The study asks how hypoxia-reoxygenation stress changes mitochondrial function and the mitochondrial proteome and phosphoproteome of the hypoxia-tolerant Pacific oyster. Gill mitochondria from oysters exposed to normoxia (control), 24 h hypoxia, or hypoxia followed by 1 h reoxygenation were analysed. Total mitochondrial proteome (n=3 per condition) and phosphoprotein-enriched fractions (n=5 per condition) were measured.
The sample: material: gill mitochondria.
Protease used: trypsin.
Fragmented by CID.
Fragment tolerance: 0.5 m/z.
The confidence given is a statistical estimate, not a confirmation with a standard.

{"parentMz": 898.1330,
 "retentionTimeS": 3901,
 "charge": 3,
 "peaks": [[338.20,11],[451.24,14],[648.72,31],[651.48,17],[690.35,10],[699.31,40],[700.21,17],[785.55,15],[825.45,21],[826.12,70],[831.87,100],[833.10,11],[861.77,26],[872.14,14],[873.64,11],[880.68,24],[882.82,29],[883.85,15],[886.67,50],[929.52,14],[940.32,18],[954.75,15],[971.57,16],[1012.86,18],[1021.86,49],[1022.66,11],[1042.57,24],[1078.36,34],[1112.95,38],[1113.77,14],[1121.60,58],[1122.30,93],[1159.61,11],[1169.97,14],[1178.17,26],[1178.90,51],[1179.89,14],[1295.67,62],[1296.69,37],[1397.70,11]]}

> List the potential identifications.
#1 VTHLSLYDVMHTPGVAADLSHISTK | firm, 99%

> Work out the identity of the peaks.
y(7) 785.55; y(9) 971.57; y(10) 1042.57; y(13) 1295.67; y(17) 2+ 882.82; y(18) 2+ 940.32; y(19) 2+ 1021.86; y(20) 2+ 1078.36; y(21) 2+ 1121.60; y(22) 2+ 1178.17; y(23) 3+ 831.87; b(3) 338.20; b(4) 451.24; b(6) 651.48; b(8) 929.52; b(10) 1159.61; b(12) 1397.70; b(15) 2+ 826.12; b(16) 2+ 861.77; b(18) 2+ 954.75; y(17)-H2O 2+ 873.64; y(13) 2+ or b(11) 2+ 648.72; b(12) 2+ or y(14) 2+ 699.31

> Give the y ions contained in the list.
y7, y9, y10, y13, y17, y18, y19, y20, y21, y22 and y23.

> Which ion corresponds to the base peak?
The ion observed at m/z 831.87 is y(23) 3+. It represents the last 23 residues (HLSLYDVMHTPGVAADLSHISTK), charge 3+.